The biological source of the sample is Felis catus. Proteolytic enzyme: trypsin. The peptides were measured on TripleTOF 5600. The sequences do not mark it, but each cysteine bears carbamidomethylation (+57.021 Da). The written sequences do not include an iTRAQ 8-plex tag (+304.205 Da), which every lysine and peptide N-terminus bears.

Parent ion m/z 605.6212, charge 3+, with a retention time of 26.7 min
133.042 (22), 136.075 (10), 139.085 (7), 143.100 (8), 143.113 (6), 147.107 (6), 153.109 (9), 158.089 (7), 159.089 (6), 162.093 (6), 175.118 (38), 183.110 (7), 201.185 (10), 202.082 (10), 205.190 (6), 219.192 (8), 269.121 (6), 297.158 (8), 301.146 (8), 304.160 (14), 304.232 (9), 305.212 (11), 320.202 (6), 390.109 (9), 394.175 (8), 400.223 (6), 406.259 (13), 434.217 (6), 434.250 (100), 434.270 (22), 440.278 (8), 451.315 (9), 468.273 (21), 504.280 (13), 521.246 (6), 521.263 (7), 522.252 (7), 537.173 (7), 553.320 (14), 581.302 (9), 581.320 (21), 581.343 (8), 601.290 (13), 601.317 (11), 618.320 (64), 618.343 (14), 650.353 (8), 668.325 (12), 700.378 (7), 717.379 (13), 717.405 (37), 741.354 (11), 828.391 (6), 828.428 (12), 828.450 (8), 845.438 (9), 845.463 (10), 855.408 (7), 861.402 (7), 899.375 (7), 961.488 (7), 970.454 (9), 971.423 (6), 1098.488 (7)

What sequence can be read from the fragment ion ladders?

The precursor sits at m/z 605.6212 with charge 3+, so the neutral mass is 1813.842 Da.

The y series is read from the C-terminus and starts from water plus a proton (19.018):
y1 175.118: +156.100 = R
y2 304.160: +129.042 = E
y4 504.280: +200.120 = a gap (could be L/I + S, or T + V, in either order)
y5 618.320: +114.040 = N
y6 717.379: +99.059 = V
y7 845.438: +128.059 = Q
MH+ exceeds the last y ion by 969.41, corresponding to an unassigned stretch

b series from the N-terminal end, starting value H+ (1.007):
b1 434.250: +433.243 = E with the terminal +304.21
b2 581.320: +147.070 = F
b3 741.354: +160.034 = C(+57.02)
b4 855.408: +114.054 = N
b6 1098.488: +243.080 = a gap (could be D + Q, or E + N, in either order)

The complement of y 845.438 lies 115.01 from b 855.408: D

Putting the steps together: EFCNDQVN[200.120 Da]ER. This is not a full sequence.

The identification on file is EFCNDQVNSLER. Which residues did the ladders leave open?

SL accounts for the 200.120 gap (calc. 200.116).
The peptide's calculated mass is 1813.857 Da.

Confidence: firm, 99%
Assignments: y1 at 175.12; y2 at 304.16; y4 at 504.28; y5 at 618.32; y6 at 717.38; y7 at 845.44; b1 at 434.25; b2 at 581.32; b3 at 741.35; b4 at 855.41; b6 at 1098.49; y1-NH3 at 158.09; y3-NH3 at 400.22; y5-NH3 at 601.29; y5-NH3 2+ at 301.15; y7-NH3 at 828.43; a1 at 406.26; a2 at 553.32; NS internal at 202.08; CND internal at 390.11; FCND internal at 537.17; imm C(cam) at 133.04; cleaved tag at 305.21